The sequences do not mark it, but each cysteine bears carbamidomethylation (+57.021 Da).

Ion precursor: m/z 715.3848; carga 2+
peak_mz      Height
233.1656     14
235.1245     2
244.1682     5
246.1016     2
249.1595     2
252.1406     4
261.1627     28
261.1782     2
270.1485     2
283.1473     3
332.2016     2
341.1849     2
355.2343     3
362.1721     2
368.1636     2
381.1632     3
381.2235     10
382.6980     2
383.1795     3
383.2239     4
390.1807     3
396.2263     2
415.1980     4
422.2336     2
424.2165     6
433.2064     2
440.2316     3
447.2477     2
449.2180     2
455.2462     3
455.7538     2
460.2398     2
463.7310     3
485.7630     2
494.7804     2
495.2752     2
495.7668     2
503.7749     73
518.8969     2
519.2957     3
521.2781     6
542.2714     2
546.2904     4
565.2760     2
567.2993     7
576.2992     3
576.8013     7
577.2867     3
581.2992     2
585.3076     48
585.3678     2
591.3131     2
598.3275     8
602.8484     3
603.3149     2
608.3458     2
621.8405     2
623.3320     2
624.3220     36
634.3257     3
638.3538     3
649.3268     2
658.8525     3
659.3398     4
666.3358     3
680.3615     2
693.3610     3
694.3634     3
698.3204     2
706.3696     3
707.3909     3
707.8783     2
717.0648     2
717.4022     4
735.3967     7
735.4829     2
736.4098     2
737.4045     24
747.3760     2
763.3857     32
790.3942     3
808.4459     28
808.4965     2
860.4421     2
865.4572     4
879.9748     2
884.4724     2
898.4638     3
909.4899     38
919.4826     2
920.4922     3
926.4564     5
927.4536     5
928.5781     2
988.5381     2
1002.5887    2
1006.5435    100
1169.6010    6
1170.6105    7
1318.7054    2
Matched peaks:
| m/z | ion |
|---|---|
| 244.17 | y2 +PK |
| 381.22 | y3 +H |
| 567.30 | y4 +W |
| 624.32 | y5 +G |
| 737.40 | y6 +I |
| 808.45 | y7 +A |
| 909.49 | y8 +T |
| 455.25 | y8++ |
| 1006.54 | y9 +P |
| 503.77 | y9++ |
| 1169.60 | y10 +Y |
| 585.31 | y10++ |
| 658.85 | y11++ +F |
| 261.16 | b2 +LF |
| 424.22 | b3 +Y |
| 521.28 | b4 +P |
| 693.36 | b6 +TA |
| 988.54 | y9-H2O |
| 494.78 | y9-H2O++ |
| 576.30 | y10-H2O++ |
| 576.80 | y10-NH3++ |
| 233.17 | a2 |
| 396.23 | a3 |
| 706.37 | prec-H2O++ |
| 362.17 | int YPT |
| 381.16 | int GWH |
| 433.21 | int YPTA |
| 1170.61 | y10 isotope |
Sequences that fit:
* LFYPTAIGWHPK, 0.99
Modifications: none
Backbone bonds with an ion: 10 of 11
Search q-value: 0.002
Precursor neutral mass: 1428.755 Da
Peptide ends: one end was not made by the enzyme
Order not fixed by the main ion series: P11-K12

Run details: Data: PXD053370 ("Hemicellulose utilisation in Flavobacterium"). The sample was sourced from Flavobacterium sp. F52. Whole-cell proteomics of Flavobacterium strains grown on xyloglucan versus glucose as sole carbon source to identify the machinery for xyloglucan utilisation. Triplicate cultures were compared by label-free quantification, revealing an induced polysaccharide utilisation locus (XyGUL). Sample conditions: strain: DSM2064 (UW101); material: whole cells; medium: minimal A medium with xyloglucan. Protein digestion was performed with trypsin. Measured on Orbitrap Fusion.